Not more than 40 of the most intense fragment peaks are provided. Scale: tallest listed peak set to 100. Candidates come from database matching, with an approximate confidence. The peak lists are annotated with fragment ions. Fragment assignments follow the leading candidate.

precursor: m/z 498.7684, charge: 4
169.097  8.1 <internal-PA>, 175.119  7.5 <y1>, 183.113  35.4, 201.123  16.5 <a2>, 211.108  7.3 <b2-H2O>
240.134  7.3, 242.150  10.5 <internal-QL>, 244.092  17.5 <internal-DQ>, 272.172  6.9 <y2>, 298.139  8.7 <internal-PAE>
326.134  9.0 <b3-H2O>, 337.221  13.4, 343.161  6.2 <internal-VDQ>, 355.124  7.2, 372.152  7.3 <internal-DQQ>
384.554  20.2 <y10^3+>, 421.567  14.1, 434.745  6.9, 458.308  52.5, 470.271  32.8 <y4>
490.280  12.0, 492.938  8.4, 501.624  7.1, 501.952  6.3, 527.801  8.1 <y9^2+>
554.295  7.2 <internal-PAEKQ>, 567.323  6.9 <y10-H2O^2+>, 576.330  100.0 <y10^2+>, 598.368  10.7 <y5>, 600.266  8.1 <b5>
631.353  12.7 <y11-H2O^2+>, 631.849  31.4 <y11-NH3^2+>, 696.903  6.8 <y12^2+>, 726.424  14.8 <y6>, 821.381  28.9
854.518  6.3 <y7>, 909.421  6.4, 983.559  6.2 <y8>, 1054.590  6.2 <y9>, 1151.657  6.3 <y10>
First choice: EVDQQLQPAEKQKPTPR (high)
PTMs: none; Precursor mass error: +0.4 ppm; Source protein: Pyruvate dehydrogenase E1 component subunit alpha (C3747_2g671, O96865); Location: 336-352; Species: Trypanosoma cruzi; Precursor neutral mass: 1991.044 Da

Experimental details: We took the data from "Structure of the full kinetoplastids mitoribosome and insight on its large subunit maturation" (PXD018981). Species listed for the study: Leishmania tarentolae and Trypanosoma cruzi cruzi. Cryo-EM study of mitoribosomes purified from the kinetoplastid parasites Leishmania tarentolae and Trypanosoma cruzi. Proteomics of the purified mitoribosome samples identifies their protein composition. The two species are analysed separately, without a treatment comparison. The protease here was trypsin. Spectrometer: Q Exactive.